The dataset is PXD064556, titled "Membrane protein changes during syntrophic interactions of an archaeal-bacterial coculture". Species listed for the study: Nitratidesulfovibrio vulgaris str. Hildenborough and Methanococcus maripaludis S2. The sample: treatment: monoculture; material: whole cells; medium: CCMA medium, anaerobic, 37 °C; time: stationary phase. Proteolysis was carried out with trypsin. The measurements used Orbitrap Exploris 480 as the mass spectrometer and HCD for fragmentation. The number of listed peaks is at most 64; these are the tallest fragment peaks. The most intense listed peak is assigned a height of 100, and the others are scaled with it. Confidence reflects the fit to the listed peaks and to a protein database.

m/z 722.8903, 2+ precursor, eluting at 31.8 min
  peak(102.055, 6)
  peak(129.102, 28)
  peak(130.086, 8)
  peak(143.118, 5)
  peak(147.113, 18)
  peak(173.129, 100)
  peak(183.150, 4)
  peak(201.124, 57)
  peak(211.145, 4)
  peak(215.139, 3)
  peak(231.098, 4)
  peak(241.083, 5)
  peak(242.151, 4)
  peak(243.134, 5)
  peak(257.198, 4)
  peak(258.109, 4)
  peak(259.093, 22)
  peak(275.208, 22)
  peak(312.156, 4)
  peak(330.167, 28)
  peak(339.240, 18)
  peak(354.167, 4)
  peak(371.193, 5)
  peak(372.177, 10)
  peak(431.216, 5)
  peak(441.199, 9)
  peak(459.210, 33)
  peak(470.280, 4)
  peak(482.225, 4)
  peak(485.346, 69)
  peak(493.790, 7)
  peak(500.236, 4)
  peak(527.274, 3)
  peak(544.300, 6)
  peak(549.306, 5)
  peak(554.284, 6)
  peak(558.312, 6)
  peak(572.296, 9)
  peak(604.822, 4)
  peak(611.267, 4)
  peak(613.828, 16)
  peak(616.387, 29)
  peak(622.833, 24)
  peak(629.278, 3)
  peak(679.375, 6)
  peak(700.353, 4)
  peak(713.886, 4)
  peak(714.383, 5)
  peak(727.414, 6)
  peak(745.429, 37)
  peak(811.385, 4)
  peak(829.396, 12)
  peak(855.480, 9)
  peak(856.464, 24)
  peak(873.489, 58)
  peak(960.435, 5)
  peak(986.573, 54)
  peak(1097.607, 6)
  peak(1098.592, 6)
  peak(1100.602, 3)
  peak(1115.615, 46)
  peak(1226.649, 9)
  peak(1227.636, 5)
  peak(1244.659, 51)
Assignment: SLEELQEMPIKK 99%
Modifications: none; Elemental formula: C63H109N15O21S; Calculated monoisotopic mass: 1443.7643 Da; Share of listed intensity explained: 97%; Cleavages seen: 10 of 11; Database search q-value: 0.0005; Organism: Methanococcus maripaludis
Fragment ions: 102.055 = imm E; 129.102 = y1-H2O; 130.086 = y1-NH3; 147.113 = y1; 173.129 = a2; 183.150 = internal PI-CO; 201.124 = b2; 211.145 = internal PI; 215.139 = internal LE-CO; 231.098 = internal EE-CO; 241.083 = internal EE-H2O; 242.151 = internal LQ; 243.134 = internal LE; 257.198 = y2-H2O; 258.109 = internal QE; 259.093 = internal EE; 275.208 = y2; 312.156 = b3-H2O; 330.167 = b3; 339.240 = internal PIK; 354.167 = internal LEE-H2O; 371.193 = internal ELQ; 372.177 = internal LEE; 431.216 = a4; 441.199 = b4-H2O; 459.210 = b4; 470.280 = internal MPIK; 485.346 = y4; 493.790 = y8²⁺; 500.236 = internal EELQ; 544.300 = a5; 549.306 = y9-H2O²⁺; 554.284 = b5-H2O; 558.312 = y9²⁺; 572.296 = b5; 613.828 = y10-H2O²⁺; 616.387 = y5; 622.833 = y10²⁺; 679.375 = y11²⁺; 700.353 = b6; 713.886 = precursor-H2O²⁺; 714.383 = precursor-NH3²⁺; 727.414 = y6-H2O; 745.429 = y6; 811.385 = b7-H2O; 829.396 = b7; 855.480 = y7-H2O; 856.464 = y7-NH3; 873.489 = y7; 960.435 = b8; 986.573 = y8; 1097.607 = y9-H2O; 1098.592 = y9-NH3; 1115.615 = y9; 1226.649 = y10-H2O; 1227.636 = y10-NH3; 1244.659 = y10